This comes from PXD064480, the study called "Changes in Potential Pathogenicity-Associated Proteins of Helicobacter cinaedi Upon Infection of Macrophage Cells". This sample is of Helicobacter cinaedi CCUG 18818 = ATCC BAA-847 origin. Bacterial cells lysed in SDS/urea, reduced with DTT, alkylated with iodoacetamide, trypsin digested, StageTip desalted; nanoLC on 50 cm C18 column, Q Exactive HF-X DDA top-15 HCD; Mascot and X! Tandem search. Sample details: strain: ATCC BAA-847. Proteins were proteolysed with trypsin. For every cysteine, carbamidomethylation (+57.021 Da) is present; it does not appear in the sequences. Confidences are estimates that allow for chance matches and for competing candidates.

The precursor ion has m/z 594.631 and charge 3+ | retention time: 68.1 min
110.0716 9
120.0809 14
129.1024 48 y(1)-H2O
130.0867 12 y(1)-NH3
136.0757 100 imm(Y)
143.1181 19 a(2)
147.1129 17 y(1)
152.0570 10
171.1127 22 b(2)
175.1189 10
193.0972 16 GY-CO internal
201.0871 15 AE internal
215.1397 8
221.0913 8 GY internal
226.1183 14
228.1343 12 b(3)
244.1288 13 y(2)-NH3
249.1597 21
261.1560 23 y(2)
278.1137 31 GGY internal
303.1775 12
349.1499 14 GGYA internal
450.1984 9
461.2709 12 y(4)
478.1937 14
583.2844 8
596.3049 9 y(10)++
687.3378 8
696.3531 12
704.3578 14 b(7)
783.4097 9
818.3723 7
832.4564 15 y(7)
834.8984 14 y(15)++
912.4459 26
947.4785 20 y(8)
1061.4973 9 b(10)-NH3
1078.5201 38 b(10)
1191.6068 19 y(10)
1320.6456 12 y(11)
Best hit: IGGYAEIMDKNESLNK, 99%
Mods: none
Elemental formula: C76H124N20O27S
Share of listed intensity explained: 73%
Cleavages seen: 12 of 15
Protein's organism: Helicobacter cinaedi
Order taken from the database: Y4-A5, N11-E12, S13-L14